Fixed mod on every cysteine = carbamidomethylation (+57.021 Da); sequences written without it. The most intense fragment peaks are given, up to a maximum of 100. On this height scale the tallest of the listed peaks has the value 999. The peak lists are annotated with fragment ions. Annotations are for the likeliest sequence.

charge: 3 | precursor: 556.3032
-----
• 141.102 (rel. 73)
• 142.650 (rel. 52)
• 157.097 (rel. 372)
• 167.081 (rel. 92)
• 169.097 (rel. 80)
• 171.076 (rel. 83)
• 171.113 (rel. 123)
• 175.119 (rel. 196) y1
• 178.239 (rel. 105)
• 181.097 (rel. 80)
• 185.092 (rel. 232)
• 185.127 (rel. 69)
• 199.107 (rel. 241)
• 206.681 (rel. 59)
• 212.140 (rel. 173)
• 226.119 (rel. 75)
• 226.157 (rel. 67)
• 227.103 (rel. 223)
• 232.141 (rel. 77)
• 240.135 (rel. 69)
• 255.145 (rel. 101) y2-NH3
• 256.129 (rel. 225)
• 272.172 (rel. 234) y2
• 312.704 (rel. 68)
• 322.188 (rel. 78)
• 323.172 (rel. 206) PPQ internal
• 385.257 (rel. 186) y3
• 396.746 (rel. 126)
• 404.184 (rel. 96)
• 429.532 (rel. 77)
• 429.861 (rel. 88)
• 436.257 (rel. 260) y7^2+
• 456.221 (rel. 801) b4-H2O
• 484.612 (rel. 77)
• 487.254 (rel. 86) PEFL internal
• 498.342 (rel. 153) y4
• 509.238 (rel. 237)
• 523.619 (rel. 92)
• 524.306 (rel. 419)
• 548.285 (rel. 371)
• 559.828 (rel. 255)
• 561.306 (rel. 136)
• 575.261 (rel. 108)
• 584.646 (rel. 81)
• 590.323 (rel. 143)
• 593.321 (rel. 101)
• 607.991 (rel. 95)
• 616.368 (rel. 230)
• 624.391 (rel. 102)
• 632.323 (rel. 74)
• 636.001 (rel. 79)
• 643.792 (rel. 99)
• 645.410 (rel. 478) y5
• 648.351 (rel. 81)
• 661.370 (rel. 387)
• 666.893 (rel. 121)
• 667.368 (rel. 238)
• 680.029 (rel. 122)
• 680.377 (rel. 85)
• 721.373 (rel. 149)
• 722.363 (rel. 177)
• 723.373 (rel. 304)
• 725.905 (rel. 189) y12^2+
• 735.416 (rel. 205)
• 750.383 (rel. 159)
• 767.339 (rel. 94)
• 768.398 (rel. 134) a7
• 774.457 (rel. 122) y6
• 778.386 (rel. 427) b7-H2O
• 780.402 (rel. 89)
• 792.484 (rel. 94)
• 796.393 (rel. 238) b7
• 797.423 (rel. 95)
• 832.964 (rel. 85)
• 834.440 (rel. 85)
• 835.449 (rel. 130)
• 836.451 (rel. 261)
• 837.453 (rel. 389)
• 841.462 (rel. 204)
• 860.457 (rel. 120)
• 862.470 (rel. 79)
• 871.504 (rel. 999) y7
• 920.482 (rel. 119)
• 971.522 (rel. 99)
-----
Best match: ESTRPPQPEFLLPR 99%
Theoretical neutral mass: 1665.8839 Da
Mass error: +2.3 ppm
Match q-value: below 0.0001
Source protein: Caytaxin (Atcay, Q8BHE3)
Protein's organism: Mus musculus
Stretches of unproven order: E1-S2, T3-Q7

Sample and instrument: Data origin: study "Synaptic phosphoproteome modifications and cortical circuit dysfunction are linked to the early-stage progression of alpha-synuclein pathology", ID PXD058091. Derived from Mus musculus. Experimental condition: strain: C57; material: sensorimotor cortex homogenate; treatment: monomeric alpha-synuclein (control); time: 3 months post-injection; extract: phosphopeptide enrichment (PolyMAC). The enzyme used for digestion was trypsin. Spectra from Orbitrap Fusion Lumos, fragmentation method HCD.